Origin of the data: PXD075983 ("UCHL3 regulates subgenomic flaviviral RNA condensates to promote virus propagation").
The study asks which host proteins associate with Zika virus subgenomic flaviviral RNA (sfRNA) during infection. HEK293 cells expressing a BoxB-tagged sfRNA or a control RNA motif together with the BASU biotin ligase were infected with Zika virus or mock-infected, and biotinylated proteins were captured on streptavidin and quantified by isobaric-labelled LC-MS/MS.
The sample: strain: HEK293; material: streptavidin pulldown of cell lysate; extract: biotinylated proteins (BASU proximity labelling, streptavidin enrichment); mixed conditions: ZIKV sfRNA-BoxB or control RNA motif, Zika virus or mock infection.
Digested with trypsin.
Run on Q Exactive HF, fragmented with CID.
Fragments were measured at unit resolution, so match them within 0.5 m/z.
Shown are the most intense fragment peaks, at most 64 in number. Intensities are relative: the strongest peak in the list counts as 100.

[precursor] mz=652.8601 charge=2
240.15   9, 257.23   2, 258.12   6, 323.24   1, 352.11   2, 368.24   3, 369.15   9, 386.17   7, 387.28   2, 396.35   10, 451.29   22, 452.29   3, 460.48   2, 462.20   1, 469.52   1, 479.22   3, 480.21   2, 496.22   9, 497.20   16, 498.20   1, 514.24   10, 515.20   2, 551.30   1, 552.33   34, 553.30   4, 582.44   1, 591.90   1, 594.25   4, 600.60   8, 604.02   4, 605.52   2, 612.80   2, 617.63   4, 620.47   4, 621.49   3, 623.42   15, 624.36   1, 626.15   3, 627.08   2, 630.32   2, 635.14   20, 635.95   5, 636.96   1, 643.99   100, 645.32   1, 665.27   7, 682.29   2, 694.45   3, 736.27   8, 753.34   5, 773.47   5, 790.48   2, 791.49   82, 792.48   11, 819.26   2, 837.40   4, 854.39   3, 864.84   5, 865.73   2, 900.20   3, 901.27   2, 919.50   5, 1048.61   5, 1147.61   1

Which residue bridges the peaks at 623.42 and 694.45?
Gap of 71.03 observed, consistent with residue mass 71.04 for alanine (A).

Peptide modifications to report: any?
Yes, it has a TMTpro tag on K9.

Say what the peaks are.
451.29 y1 | 552.33 y2 | 623.42 y3 | 694.45 y4 | 791.49 y5 | 396.35 y5(2+) | 919.50 y6 | 1048.61 y7 | 386.17 b3 | 514.24 b4 | 682.29 b6 | 753.34 b7 | 854.39 b8 | 605.52 y3-H2O | 773.47 y5-H2O | 240.15 b2-NH3 | 368.24 b3-H2O | 369.15 b3-NH3 | 496.22 b4-H2O | 497.20 b4-NH3 | 594.25 b5-NH3 | 665.27 b6-NH3 | 736.27 b7-NH3 | 837.40 b8-NH3 | 643.99 p-H2O(2+) | 387.28 b3 M+1 | 452.29 y1 M+1 | 498.20 b4-NH3 M+1 | 515.20 b4 M+1 | 553.30 y2 M+1 | 624.36 y3 M+1 | 792.48 y5 M+1

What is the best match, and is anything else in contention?
QQEQPAATK(tmtpro) (very strong)

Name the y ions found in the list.
y1, y2, y3, y4, y5, y6 and y7.